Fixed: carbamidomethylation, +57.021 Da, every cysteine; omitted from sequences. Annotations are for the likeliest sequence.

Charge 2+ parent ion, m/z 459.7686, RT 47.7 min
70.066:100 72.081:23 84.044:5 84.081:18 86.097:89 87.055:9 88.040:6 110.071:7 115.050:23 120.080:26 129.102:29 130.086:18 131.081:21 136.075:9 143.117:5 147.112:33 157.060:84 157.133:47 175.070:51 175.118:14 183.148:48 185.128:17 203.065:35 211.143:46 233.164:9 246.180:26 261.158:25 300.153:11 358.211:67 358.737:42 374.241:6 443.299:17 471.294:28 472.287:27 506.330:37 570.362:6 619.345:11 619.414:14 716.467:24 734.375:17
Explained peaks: 147.112 y1 | 246.180 y2 | 506.330 y4 | 619.414 y5 | 716.467 y6 | 358.737 y6++ | 203.065 b2 | 129.102 y1-H2O | 130.086 y1-NH3 | 175.070 a2 | 183.148 PL-CO internal | 211.143 PL internal | 233.164 LF-CO internal | 261.158 LF internal | 358.211 PLF internal | 374.241 LFI internal | 471.294 PLFI internal | 570.362 PLFIV internal | 70.066 immonium P | 72.081 immonium V | 84.081 immonium K-NH3 | 86.097 immonium L/I | 88.040 immonium D | 120.080 immonium F
Call: SDPLFIVK (99%)
Modifications: none | Monoisotopic mass: 917.5222 Da | Precursor mass error: +0.5 ppm | Backbone bonds with an ion: 5 of 7 | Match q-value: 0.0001 | Organism: Phaeodactylum tricornutum | Precursor neutral mass: 917.523 Da

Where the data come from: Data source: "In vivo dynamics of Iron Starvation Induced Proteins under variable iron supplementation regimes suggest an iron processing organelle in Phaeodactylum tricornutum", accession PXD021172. Sample species: Phaeodactylum tricornutum. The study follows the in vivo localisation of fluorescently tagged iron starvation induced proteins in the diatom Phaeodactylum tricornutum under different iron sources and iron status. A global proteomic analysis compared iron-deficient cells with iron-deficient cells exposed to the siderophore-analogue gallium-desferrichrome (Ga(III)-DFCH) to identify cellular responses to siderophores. Sample details: material: cells. The digestion used trypsin. Instrument for these spectra: Q Exactive Plus.